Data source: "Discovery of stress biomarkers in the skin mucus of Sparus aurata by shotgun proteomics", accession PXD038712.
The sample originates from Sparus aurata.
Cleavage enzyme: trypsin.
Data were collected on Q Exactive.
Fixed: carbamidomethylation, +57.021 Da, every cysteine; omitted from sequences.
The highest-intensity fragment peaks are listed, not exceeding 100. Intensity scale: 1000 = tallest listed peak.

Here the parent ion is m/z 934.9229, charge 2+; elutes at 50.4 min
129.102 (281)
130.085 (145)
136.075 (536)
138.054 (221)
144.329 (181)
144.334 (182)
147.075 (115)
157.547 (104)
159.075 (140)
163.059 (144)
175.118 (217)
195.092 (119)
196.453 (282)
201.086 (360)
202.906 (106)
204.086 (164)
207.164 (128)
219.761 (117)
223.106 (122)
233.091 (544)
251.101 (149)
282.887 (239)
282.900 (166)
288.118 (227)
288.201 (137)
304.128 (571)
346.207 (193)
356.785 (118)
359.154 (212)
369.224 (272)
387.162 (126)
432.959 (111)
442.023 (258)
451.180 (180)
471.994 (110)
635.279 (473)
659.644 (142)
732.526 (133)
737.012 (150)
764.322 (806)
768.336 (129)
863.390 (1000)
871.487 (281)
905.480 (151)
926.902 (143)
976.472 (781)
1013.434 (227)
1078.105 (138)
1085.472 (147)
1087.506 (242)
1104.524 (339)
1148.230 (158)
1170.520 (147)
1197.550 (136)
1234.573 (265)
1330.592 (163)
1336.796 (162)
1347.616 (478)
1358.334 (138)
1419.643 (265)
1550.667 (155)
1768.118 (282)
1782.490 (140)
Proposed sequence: YSAEANEQLVECEQAK, 99%
Mods: only the fixed ones | Chemical formula: C77H121N21O31S | Calculated monoisotopic mass: 1867.8258 Da | Matched intensity: 53% | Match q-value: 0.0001 | From protein: ERO1-like protein alpha (ERO1A, A0A671VV98) | Location: 108-123 | Neutral mass: 1867.831 Da | Stretches of unproven order: Y1-S2, A3-E4, N6-E7, C12-E13, Q14-K16
Identified fragments:
y3: 346.207
y5: 635.279
y6: 764.322
y7: 863.390
y8: 976.472
y9: 1104.524
y11: 1347.616
b2: 251.101
b4: 451.180
y1-H2O: 129.102
y1-NH3: 130.085
y11-NH3: 1330.592
b2-H2O: 233.091
b3-H2O: 304.128
b10-H2O: 1087.506
a2: 223.106
int SA: 159.075
int AE: 201.086
int SAE: 288.118
int SAEA: 359.154
immonium Y: 136.075